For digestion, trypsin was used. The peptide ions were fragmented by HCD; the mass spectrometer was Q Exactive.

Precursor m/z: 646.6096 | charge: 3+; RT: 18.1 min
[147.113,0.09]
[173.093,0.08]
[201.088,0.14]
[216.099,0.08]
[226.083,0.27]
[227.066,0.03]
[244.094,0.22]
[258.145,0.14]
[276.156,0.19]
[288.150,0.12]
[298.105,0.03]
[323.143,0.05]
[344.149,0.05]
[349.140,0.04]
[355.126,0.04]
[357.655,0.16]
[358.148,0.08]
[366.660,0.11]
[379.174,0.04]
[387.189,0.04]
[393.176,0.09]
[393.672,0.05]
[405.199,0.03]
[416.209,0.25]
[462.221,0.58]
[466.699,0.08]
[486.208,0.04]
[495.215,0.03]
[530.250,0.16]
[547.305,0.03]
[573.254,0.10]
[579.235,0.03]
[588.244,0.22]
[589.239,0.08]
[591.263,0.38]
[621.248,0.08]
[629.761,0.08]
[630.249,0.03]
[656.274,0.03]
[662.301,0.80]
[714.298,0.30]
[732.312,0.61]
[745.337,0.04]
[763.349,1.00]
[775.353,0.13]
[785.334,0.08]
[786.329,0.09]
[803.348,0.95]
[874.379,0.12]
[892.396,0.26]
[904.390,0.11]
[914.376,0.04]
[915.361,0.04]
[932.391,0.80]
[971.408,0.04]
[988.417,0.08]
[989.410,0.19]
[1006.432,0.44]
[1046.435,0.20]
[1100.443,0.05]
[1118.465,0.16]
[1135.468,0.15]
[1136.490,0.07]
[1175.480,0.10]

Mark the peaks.
147.113 (y1 +K) | 276.156 (y2 +E) | 405.199 (y3 +E) | 462.221 (y4 +G) | 591.263 (y5 +E) | 662.301 (y6 +A) | 763.349 (y7 +T) | 892.396 (y8 +E) | 1006.432 (y9 +N) | 1135.468 (y10 +E) | 288.150 (b2 +RM) | 416.209 (b3 +Q) | 530.250 (b4 +N) | 323.143 (b5^2 +D) | 732.312 (b6 +S) | 366.660 (b6^2) | 803.348 (b7 +A) | 932.391 (b8 +E) | 466.699 (b8^2) | 1046.435 (b9 +N) | 1175.480 (b10 +E) | 588.244 (b10^2) | 258.145 (y2-H2O) | 387.189 (y3-H2O) | 573.254 (y5-H2O) | 745.337 (y7-H2O) | 874.379 (y8-H2O) | 988.417 (y9-H2O) | 989.410 (y9-NH3) | 714.298 (b6-H2O) | 357.655 (b6-H2O^2) | 358.148 (b6-NH3^2) | 785.334 (b7-H2O) | 786.329 (b7-NH3) | 393.176 (b7-H2O^2) | 914.376 (b8-H2O) | 915.361 (b8-NH3) | 579.235 (b10-H2O^2) | 629.761 (b11-H2O^2) | 630.249 (b11-NH3^2) | 775.353 (a7) | 173.093 (TA internal) | 201.088 (AE internal) | 216.099 (EN-CO internal) | 226.083 (EN-H2O internal) | 244.094 (EN internal)

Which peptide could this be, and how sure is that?
RMQNDSAENETAEGEEK (0.99)

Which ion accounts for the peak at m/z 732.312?
Identity of m/z 732.312: b6 - the first 6 residues (RMQNDS), charge 1+.

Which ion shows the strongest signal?
That's y7 at m/z 763.349, in other words the last 7 residues (TAEGEEK), charge 1+.

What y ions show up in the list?
y1, y2, y3, y4, y5, y6, y7, y8, y9 and y10.